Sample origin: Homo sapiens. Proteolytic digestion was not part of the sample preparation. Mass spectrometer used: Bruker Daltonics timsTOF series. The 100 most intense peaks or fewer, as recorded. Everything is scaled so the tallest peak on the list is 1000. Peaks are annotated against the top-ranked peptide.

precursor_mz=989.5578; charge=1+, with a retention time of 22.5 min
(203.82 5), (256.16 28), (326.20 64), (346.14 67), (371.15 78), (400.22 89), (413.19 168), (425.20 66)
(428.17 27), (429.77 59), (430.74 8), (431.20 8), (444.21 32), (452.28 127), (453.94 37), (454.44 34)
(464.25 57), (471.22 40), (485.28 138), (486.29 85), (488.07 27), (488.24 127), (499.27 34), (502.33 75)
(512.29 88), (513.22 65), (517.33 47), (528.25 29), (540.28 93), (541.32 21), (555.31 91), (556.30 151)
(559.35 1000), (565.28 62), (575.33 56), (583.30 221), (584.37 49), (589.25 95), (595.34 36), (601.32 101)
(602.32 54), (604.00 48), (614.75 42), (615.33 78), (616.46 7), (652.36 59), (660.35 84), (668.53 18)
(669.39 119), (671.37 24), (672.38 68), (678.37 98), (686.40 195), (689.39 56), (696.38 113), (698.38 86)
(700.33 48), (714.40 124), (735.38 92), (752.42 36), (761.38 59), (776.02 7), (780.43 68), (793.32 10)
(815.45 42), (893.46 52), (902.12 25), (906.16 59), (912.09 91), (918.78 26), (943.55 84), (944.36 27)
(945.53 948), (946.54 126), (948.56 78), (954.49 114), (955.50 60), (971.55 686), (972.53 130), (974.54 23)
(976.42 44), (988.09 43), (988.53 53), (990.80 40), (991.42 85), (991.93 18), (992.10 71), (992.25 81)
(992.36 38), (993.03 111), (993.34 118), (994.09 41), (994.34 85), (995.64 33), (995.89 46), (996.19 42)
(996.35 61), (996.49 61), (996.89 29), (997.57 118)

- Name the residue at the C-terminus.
  Arginine, R.

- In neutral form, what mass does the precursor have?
  988.551 Da [(m/z − 1.00728) × 1].

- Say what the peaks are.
  502.33 y4; 559.35 y5 +G; 431.20 b4; 488.24 b5 +G; 601.32 b6 +L; 714.40 b7 +I; 815.45 b8 +T; 671.37 y6-NH3; 413.19 b4-H2O; 583.30 b6-H2O; 696.38 b7-H2O; 686.40 a7; 971.55 parent-H2O; 972.53 parent-NH3; 602.32 b6 isotope

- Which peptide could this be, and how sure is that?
  TTVEGLITR (confidence 99%)

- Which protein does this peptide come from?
  Zinc finger protein ZPR1 (ZPR1, O75312), residues 144 to 152.